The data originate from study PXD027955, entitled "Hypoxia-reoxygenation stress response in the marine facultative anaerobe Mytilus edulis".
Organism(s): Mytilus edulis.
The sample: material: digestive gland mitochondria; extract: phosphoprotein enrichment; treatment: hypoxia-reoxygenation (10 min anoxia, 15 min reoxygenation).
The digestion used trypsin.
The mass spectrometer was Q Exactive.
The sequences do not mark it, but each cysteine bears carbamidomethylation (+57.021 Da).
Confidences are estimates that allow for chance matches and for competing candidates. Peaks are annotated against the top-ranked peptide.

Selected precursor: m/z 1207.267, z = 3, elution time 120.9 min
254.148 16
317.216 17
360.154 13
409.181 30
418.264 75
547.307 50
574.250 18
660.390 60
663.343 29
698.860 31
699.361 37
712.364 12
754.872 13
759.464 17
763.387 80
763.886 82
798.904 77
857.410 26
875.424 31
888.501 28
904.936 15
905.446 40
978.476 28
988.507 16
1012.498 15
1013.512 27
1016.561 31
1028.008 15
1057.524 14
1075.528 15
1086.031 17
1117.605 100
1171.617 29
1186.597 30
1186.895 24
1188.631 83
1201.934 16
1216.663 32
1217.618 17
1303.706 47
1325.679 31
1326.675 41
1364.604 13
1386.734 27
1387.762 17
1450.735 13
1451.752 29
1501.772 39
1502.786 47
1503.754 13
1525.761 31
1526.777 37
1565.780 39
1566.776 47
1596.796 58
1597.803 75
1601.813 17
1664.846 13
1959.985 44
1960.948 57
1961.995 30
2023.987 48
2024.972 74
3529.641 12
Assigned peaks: b3 (254.148), y3 (317.216), internal PDF (360.154), internal HAEA (409.181), y4 (418.264), y5 (547.307), internal PDFVD (574.250), y6 (660.390), b12^2 (663.343), b13^2 (698.860), b13^2+i (699.361), b7 (712.364), b14-NH3^2 (754.872), y7 (759.464), b14^2 (763.387), b14^2+i (763.886), b15^2 (798.904), b8-H2O (857.410), b8 (875.424), y8 (888.501), b17^2 (904.936), b18^2 (978.476), b9 (988.507), y18^2 (1012.498), y9 (1016.561), b19^2 (1028.008), b10-H2O (1057.524), b10 (1075.528), y10 (1117.605), b11 (1188.631), y11 (1216.663), y12 (1303.706), b12 (1325.679), b12+i (1326.675), y13-CH4SO (1386.734), y13 (1450.735), y14-CH4SO (1501.772), y14-CH4SO+i (1502.786), b14 (1525.761), b14+i (1526.777), y14 (1565.780), y14+i (1566.776), b15 (1596.796), b15+i (1597.803), y15 (1664.846), y18-CH4SO (1959.985), y18 (2023.987)
Ranked matches:
1. GPVNTDKYLSIHAEAPDFVDM(+15.99)SVTQEVLETGIK	99%
PTMs: oxidation on M21
Molecular formula: C159H251N39O55S
Backbone bonds with an ion: 24 of 32
Protein match: ATP synthase subunit beta (Q6PTH6)
Residues: 79-111
Organism: Mytilus edulis
Precursor neutral mass: 3618.779 Da
Order taken from the database: G1-V3, N4-K7, P16-D17, G31-K33